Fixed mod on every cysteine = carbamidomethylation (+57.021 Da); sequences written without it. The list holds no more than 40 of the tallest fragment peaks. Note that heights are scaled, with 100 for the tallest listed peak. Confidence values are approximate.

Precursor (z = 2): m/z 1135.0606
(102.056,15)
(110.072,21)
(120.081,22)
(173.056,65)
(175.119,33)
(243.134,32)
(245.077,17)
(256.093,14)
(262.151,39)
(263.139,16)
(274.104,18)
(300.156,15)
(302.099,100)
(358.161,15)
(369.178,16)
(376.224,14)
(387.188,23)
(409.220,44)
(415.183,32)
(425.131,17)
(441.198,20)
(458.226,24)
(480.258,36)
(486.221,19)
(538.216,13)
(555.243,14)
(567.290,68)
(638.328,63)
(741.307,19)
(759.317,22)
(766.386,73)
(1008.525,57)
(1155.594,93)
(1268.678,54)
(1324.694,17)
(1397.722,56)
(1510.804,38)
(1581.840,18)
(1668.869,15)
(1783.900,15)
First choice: GDELADSALEIFK(+114.04)QASAFSR - almost certain
Formula: C98H153N27O35
Monoisotopic mass: 2268.1022 Da
Precursor mass error: +1.9 ppm
Intensity explained: 87%
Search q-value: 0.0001
Source protein: Transforming growth factor-beta-induced protein ig-h3 (TGFBI, Q15582)
Position in protein: 643-662
Neutral mass: 2268.107 Da
Order not fixed by the main ion series: G1-D2
Ion assignments: {"102.056": "immonium E", "120.081": "immonium F", "173.056": "b2", "175.119": "y1", "243.134": "EL internal", "245.077": "DE internal", "262.151": "y2", "274.104": "a3", "300.156": "LAD internal", "302.099": "b3", "358.161": "DEL internal", "387.188": "a4", "409.220": "y3", "415.183": "b4", "458.226": "a5", "480.258": "y4", "486.221": "b5", "567.290": "y5", "638.328": "y6", "741.307": "b8-H2O", "759.317": "b8", "766.386": "y7", "1008.525": "y8", "1155.594": "y9", "1268.678": "y10", "1397.722": "y11", "1510.804": "y12", "1581.840": "y13", "1668.869": "y14", "1783.900": "y15"}

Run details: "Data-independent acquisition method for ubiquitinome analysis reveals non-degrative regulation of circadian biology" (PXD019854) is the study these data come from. The origin of the sample is Homo sapiens. Protein digestion was performed with trypsin. The measurements used Q Exactive as the mass spectrometer and HCD for fragmentation.